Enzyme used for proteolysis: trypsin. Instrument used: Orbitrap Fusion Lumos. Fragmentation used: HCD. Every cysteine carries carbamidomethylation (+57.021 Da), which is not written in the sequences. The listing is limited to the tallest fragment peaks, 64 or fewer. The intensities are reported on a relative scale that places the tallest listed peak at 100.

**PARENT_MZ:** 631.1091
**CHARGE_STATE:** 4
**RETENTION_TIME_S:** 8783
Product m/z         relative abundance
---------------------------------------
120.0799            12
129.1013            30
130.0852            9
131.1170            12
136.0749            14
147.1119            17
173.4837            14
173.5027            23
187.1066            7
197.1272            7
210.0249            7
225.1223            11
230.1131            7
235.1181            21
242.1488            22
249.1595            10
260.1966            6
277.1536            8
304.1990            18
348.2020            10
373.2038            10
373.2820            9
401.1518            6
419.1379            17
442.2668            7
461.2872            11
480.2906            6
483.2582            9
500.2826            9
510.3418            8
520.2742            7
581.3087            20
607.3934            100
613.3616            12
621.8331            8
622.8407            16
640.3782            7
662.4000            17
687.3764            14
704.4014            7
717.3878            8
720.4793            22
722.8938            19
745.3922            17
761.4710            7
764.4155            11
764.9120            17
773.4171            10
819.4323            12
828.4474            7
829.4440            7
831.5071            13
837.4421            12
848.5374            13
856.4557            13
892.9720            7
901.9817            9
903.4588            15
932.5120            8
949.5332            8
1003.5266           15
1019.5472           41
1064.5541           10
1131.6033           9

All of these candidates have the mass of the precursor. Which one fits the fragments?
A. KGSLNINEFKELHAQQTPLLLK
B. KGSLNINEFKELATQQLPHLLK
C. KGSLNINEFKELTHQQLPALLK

Option B: KGSLNINEFKELATQQLPHLLK. Matched b and y ions per candidate: 9 for A, 17 for B and 9 for C.

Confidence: secure, 99%
Assignments:
147.1119 y1
260.1966 y2
373.2820 y3
510.3418 y4
607.3934 y5
304.1990 y5++
720.4793 y6
848.5374 y7
500.2826 b5
613.3616 b6
856.4557 b8
1003.5266 b9
1131.6033 b10
687.3764 b12++
722.8938 b13++
773.4171 b14++
837.4421 b15++
129.1013 y1-H2O
130.0852 y1-NH3
831.5071 y7-NH3
480.2906 y8-NH3++
483.2582 b5-NH3
621.8331 b11-H2O++
764.4155 b14-H2O++
764.9120 b14-NH3++
828.4474 b15-H2O++
892.9720 b16-NH3++
230.1131 internal-TQ
235.1181 internal-PH
242.1488 internal-QL
348.2020 internal-LPH
442.2668 internal-KELA
461.2872 internal-LPHL
120.0799 immonium F